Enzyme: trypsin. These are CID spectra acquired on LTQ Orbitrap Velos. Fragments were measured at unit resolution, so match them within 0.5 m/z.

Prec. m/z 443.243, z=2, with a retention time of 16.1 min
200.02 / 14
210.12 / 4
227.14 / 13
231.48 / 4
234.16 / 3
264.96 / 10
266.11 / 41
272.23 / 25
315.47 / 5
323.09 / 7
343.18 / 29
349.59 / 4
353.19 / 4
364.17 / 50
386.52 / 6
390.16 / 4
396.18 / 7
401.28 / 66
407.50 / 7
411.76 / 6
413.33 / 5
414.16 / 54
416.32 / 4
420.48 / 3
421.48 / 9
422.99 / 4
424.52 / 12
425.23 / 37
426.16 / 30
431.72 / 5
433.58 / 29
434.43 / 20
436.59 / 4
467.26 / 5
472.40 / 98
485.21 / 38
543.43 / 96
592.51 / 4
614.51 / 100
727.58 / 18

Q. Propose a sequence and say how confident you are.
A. SAIAAAPER
Assignment confidence: high

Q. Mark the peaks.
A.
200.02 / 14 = none
210.12 / 4 = none
227.14 / 13 = none
231.48 / 4 = none
234.16 / 3 = none
264.96 / 10 = none
266.11 / 41 = none
272.23 / 25 = b_3
315.47 / 5 = none
323.09 / 7 = none
343.18 / 29 = b_4
349.59 / 4 = none
353.19 / 4 = none
364.17 / 50 = y_7^2
386.52 / 6 = none
390.16 / 4 = none
396.18 / 7 = b_5-H2O
401.28 / 66 = y_3
407.50 / 7 = none
411.76 / 6 = none
413.33 / 5 = none
414.16 / 54 = b_5
416.32 / 4 = none
420.48 / 3 = none
421.48 / 9 = none
422.99 / 4 = none
424.52 / 12 = none
425.23 / 37 = none
426.16 / 30 = none
431.72 / 5 = none
433.58 / 29 = none
434.43 / 20 = none
436.59 / 4 = none
467.26 / 5 = b_6-H2O
472.40 / 98 = y_4
485.21 / 38 = b_6
543.43 / 96 = y_5
592.51 / 4 = none
614.51 / 100 = y_6
727.58 / 18 = y_7